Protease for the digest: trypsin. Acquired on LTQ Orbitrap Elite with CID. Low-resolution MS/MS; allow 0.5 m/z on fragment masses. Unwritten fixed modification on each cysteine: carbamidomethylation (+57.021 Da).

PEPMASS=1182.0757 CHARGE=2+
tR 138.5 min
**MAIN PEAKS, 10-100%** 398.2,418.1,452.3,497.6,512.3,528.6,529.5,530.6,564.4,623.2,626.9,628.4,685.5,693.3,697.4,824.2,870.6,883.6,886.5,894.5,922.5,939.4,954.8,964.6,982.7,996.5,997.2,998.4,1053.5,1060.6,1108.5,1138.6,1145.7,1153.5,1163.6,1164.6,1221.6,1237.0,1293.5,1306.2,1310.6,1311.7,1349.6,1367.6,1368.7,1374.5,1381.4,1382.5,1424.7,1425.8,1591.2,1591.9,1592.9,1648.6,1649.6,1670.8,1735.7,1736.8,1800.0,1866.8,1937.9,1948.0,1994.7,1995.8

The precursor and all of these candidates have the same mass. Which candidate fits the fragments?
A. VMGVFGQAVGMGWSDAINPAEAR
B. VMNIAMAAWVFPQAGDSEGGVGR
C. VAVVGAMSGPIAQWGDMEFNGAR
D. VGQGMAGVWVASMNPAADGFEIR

It is C, VAVVGAMSGPIAQWGDMEFNGAR. Matched b and y ions stand at 1 for A, 1 for B, 22 for C and 3 for D.

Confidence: confident
Annotation: 398.2 -> a5; 497.6 -> b6; 564.4 -> y5; 628.4 -> b7; 693.3 -> y6; 697.4 -> b8-H2O; 824.2 -> y7; 939.4 -> y8; 964.6 -> b11-H2O; 982.7 -> b11; 996.5 -> y9; 1053.5 -> b12; 1163.6 -> b13-H2O; 1164.6 -> b13-NH3 or y10-H2O; 1293.5 -> y11-NH3; 1310.6 -> y11; 1311.7 -> y11 iso1; 1349.6 -> b14-H2O; 1367.6 -> b14; 1368.7 -> b14 iso1; 1381.4 -> y12; 1382.5 -> y12 iso1; 1424.7 -> b15; 1425.8 -> b15 iso1; 1591.9 -> y14; 1592.9 -> y14 iso1; 1648.6 -> y15; 1649.6 -> y15 iso1; 1670.8 -> b17; 1735.7 -> y16; 1736.8 -> y16 iso1; 1800.0 -> b18; 1866.8 -> y17; 1937.9 -> y18; 1994.7 -> y19; 1995.8 -> y19 iso1